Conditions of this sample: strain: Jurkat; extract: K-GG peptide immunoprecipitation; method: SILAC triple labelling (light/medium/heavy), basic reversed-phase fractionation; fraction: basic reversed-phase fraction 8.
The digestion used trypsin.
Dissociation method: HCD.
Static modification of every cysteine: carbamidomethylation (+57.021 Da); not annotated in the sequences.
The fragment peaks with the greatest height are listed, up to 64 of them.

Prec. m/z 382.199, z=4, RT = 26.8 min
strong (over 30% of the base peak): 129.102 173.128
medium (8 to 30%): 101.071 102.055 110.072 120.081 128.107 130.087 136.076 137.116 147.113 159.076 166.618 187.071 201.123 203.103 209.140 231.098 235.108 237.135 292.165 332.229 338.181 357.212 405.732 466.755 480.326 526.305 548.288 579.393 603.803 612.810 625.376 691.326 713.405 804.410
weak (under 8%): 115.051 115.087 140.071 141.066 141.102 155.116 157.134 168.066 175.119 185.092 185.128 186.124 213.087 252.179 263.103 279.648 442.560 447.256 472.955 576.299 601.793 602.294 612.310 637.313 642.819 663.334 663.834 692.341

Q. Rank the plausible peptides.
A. TVTEYKIDEDGKK - almost certain

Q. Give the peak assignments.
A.
- 102.055: imm(E)
- 129.102: y1-H2O
- 130.087: y1-NH3
- 136.076: imm(Y)
- 147.113: y1
- 166.618: y3 2+
- 173.128: a2
- 201.123: b2
- 279.648: y5-H2O 2+
- 332.229: y3
- 357.212: KID internal
- 442.560: y11 3+
- 447.256: y4
- 466.755: y8 2+
- 548.288: y9 2+
- 576.299: y5
- 603.803: y10-H2O 2+
- 612.810: y10 2+
- 663.334: y11 2+
- 663.834: y11 2+ 13C
- 691.326: y6
- 804.410: y7

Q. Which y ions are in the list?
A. y1, y3, y4, y5, y6, y7, y8, y9, y10 and y11.

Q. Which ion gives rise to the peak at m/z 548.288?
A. For m/z 548.288, the assignment is y9 2+: the last 9 residues (YKIDEDGKK), charge 2+.

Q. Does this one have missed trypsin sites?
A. 2 missed, following K6 and K12.